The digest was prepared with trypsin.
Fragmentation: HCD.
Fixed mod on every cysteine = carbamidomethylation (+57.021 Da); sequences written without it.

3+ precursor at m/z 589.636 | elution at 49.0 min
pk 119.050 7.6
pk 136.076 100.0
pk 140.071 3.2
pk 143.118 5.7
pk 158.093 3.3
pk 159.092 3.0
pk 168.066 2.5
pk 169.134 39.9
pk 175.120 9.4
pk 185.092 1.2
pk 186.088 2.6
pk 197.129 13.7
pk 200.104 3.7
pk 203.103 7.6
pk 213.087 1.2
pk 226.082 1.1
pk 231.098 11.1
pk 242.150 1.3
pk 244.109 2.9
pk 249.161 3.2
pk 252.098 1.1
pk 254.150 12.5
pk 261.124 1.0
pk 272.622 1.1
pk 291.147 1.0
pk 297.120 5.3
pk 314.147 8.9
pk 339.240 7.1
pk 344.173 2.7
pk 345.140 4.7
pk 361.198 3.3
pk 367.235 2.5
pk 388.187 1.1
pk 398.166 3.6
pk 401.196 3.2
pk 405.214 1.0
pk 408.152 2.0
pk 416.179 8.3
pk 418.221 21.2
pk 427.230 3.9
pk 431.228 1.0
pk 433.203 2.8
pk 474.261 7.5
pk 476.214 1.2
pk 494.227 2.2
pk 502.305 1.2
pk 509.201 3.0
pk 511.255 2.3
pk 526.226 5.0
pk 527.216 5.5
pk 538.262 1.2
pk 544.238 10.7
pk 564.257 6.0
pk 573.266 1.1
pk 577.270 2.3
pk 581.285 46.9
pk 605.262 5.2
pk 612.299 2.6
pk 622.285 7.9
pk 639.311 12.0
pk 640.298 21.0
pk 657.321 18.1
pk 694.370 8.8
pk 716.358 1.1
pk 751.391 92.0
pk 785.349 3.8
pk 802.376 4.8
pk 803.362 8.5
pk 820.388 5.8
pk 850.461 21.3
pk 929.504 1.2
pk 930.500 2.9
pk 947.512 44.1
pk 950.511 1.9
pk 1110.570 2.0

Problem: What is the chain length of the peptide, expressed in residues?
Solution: Peptide length = 15 residues.

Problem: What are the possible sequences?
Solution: TENAQLYPVGIYGWR
Confidence in the match: very strong, 99%

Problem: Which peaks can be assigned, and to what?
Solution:
175.120  y1
361.198  y2
418.221  y3
581.285  y4
291.147  y4(2+)
694.370  y5
751.391  y6
850.461  y7
947.512  y8
474.261  y8(2+)
1110.570  y9
231.098  b2
345.140  b3
416.179  b4
544.238  b5
657.321  b6
820.388  b7
158.093  y1-NH3
344.173  y2-NH3
401.196  y3-NH3
564.257  y4-NH3
213.087  b2-H2O
398.166  b4-H2O
526.226  b5-H2O
527.216  b5-NH3
639.311  b6-H2O
640.298  b6-NH3
802.376  b7-H2O
803.362  b7-NH3
203.103  a2
388.187  a4
169.134  int. PV-CO
186.088  int. NA
197.129  int. PV
200.104  int. AQ
242.150  int. QL
244.109  int. GW
254.150  int. PVG
261.124  int. YP
314.147  int. NAQ
367.235  int. PVGI
405.214  int. QLY
427.230  int. NAQL
136.076  Y immonium
159.092  W immonium

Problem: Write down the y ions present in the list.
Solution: y1, y2, y3, y4, y5, y6, y7, y8 and y9.

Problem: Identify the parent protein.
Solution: Zeta-sarcoglycan (SGCZ, Q96LD1), residues 18 to 32.

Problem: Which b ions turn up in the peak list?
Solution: b2, b3, b4, b5, b6 and b7.

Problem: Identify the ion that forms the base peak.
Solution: Peak at m/z 136.076, assigned Y immonium: the immonium ion of tyrosine.